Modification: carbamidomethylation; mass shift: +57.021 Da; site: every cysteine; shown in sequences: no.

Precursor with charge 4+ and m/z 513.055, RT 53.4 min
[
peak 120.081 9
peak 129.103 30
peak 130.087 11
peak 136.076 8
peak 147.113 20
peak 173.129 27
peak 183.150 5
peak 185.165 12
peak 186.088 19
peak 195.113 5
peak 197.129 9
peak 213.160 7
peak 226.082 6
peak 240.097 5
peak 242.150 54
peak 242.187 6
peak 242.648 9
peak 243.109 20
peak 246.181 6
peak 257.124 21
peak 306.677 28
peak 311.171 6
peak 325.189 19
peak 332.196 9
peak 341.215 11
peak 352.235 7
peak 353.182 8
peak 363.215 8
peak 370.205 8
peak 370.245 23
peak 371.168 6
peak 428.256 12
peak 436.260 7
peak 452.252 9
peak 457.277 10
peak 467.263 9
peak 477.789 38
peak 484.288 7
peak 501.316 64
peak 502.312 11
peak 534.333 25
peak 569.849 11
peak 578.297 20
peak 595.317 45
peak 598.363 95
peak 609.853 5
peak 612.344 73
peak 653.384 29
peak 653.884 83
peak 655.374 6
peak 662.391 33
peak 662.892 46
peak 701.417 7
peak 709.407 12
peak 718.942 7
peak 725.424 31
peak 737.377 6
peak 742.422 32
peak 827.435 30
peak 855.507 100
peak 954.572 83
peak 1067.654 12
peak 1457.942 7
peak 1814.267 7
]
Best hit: KLQNQLQGAIVIERPNVK picked at isotope +1
Conf.: 90%
Alternatives: none
PTMs: none
Formula: C90H158N28O26
Calculated mass: 2047.1902 Da
Source protein: Vacuolar protein sorting-associated protein 4B (VPS4B, O75351)
Peak labels: y7 (855.507) | y11++ (598.363) | y8 (954.572) | y12-H2O++ 13C (653.884) | b5 (612.344) | int. LQ (242.150) | y12++ 13C (662.892) | b5-NH3 (595.317) | y8++ (477.789) | y12++ (662.391) | y6 (742.422) | b6 (725.424) | y1-H2O (129.103) | y12-H2O++ (653.384) | b5++ (306.677) | y9++ (534.333) | b3 (370.245) | int. QGA (257.124) | y1 (147.113) | int. QN (243.109) | int. QG (186.088) | int. IV-CO (185.165) | y9 (1067.654) | y7++ (428.256) | b13-H2O++ (709.407) | int. GAIV (341.215) | y1-NH3 (130.087) | y10++ (569.849) | y4 (457.277) | b4-NH3 (467.263) | b4++ (242.648) | b6++ (363.215) | y13++ (718.942) | b4 (484.288) | int. IV (213.160) | b3-H2O (352.235) | int. PNV (311.171) | b2 (242.187) | y2 (246.181) | int. QNQ (371.168)

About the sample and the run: Sample: Homo sapiens. Enzyme: trypsin. The technique used to fragment the peptides was HCD.